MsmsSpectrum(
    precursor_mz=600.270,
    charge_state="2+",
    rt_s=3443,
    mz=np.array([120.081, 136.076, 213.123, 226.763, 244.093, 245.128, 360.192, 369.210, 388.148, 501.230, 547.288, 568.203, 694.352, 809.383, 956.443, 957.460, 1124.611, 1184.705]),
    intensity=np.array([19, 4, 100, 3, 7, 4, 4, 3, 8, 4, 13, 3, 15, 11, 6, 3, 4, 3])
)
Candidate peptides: {"GGEFDFGSLDR": 0.90}
Modified residues: none
Formula: C52H74N14O19
Calculated mass: 1198.5255 Da
From protein: DNA, SC003 (AO090003000972, Q2UK33)
Order not fixed by the main ion series: G1-E3, G7-R11
Assigned peaks: 120.08: Imm-F, 244.09: b3, 547.29: y5, 694.35: y6, 809.38: y7, 956.44: y8

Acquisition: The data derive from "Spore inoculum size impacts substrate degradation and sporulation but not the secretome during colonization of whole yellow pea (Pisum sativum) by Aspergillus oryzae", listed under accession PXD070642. The study covers Lathyrus oleraceus and Aspergillus oryzae RIB40. Recorded for this sample: material: aqueous extract of colonized pea; time: 7 days; medium: whole yellow pea (solid-state fermentation). Protease used: trypsin. The instrument in this experiment was Orbitrap Exploris 480.